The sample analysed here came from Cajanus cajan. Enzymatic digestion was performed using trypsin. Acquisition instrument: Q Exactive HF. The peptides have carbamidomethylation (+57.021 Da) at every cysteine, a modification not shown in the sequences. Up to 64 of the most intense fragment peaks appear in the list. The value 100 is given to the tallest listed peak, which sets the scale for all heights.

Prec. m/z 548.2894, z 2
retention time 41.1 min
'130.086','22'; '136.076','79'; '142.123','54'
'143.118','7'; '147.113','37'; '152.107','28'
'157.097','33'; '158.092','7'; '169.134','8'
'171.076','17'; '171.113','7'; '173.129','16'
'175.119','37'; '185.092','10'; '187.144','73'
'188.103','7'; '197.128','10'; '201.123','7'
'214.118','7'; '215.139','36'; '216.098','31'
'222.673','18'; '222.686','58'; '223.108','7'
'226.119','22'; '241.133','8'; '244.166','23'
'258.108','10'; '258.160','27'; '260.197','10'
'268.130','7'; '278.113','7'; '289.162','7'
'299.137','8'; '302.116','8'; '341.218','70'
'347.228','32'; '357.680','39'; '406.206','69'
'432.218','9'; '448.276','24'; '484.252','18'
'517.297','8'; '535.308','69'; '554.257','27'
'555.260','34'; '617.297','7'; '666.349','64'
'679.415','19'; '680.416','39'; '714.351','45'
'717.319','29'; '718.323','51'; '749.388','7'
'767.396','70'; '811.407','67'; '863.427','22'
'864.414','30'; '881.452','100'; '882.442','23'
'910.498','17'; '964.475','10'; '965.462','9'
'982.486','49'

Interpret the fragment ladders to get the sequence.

Charge 2+ and m/z 548.2894 put the neutral mass of the precursor at 1094.564 Da.

y ladder, starting at 19.018 for water plus a proton, read from the C-terminus:
y1 147.113: +128.095 = K
y2 260.197: +113.084 = L/I
y3 347.228: +87.031 = S
y4 448.276: +101.048 = T
y5 535.308: +87.032 = S
y6 666.349: +131.041 = M
y7 767.396: +101.047 = T
y9 982.486: +215.090 = a gap (could be N + T, or Q + S, in either order)
Intact peptide (MH+) less the final y ion: 113.09 = L/I

Together the steps give L[215.090 Da]TMSTSLK, with each open stretch written as its mass. L stands for leucine or isoleucine, which have the same mass.

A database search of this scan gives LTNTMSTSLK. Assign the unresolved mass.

215.090 = TN (calculated 215.091)
The whole peptide comes to 1094.564 Da, against 1094.564 measured.

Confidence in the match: 99%
Peaks accounted for: 147.113 is y1+; 260.197 is y2+; 347.228 is y3+; 448.276 is y4+; 535.308 is y5+; 666.349 is y6+; 767.396 is y7+; 982.486 is y9+; 215.139 is b2+; 130.086 is y1-NH3+; 517.297 is y5-H2O+; 749.388 is y7-H2O+; 863.427 is y8-H2O+; 864.414 is y8-NH3+; 432.218 is y8-H2O++; 964.475 is y9-H2O+; 965.462 is y9-NH3+; 197.128 is b2-H2O+; 187.144 is a2+